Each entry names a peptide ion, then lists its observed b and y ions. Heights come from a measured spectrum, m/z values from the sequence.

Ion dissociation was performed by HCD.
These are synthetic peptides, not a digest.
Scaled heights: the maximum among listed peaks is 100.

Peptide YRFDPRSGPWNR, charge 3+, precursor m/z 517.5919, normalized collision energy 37
175.1190 6 y1
320.1717 5 b2
436.7279 2 y7^2
467.2401 2 b3
485.2543 100 y8^2
572.2939 2 y4
582.2671 59 b4
629.3154 4 y5
716.3475 12 y6

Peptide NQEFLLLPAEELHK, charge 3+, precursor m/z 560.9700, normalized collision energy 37
147.1128 12 y1
243.1088 26 b2
284.1717 33 y2
372.1514 20 b3
397.2558 13 y3
412.2191 45 y7^2
519.2198 22 b4
526.2984 9 y4
632.3038 19 b5
655.3409 16 y5
726.3781 30 y6
745.3879 3 b6
823.4308 100 y7
936.5149 12 y8

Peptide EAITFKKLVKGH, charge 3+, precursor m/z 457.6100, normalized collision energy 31
156.0768 23 y1
201.0870 16 b2
213.0982 27 y2
220.6344 4 y4^2
277.1765 10 y5^2
314.1711 2 b3
341.1932 17 y3
405.2714 22 y7^2
440.2616 26 y4
478.8056 37 y8^2
529.3295 100 y9^2
553.3456 18 y5
585.8715 33 y10^2
608.3766 10 b11^2
621.3901 11 y11^2
681.4406 16 y6
690.3821 2 b6
809.5356 6 y7
956.6040 2 y8

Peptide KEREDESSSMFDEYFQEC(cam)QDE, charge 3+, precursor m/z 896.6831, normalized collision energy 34
148.0604 98 y1
263.0874 74 y2
391.1460 26 y3
524.7307 35 b9^2
551.1766 24 y4
590.2510 29 b10^2
658.3155 37 b5
663.7852 14 b11^2
721.2986 100 b12^2
785.8199 81 b13^2
787.3581 29 b6
867.3516 31 b14^2
940.8858 26 b15^2

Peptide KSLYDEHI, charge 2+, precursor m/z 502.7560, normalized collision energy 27
132.1019 9 y1
216.1343 7 b2
269.1608 31 y2
329.2183 4 b3
398.2034 27 y3
437.2087 49 b7^2
492.2816 2 b4
513.2303 13 y4
607.3086 20 b5
676.2937 29 y5
736.3512 28 b6
789.3777 33 y6
873.4101 16 b7
876.4098 100 y7

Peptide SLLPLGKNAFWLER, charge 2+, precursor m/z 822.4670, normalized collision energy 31
175.1190 5 y1
201.1234 28 b2
304.1616 1 y2
314.2074 6 b3
411.2602 3 b4
417.2456 2 y3
560.7985 7 y9^2
603.3250 3 y4
617.3406 5 y10^2
665.8669 100 y11^2
722.4090 20 y12^2
750.3933 5 y5
821.4304 6 y6
935.4734 14 y7
1063.5684 4 y8
1120.5898 20 y9
1233.6738 6 y10
1330.7267 45 y11
1443.8107 2 y12

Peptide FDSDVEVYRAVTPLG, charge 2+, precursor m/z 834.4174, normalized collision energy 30
189.1234 8 y2
263.1026 21 b2
286.1761 100 y3
387.2238 37 y4
465.1616 24 b4
564.2300 8 b5
713.4304 9 y7
876.4938 31 y8
975.5622 21 y9
1104.6047 36 y10
1111.5055 9 b9
1203.6732 10 y11
1281.6110 29 b11
1382.6587 53 b12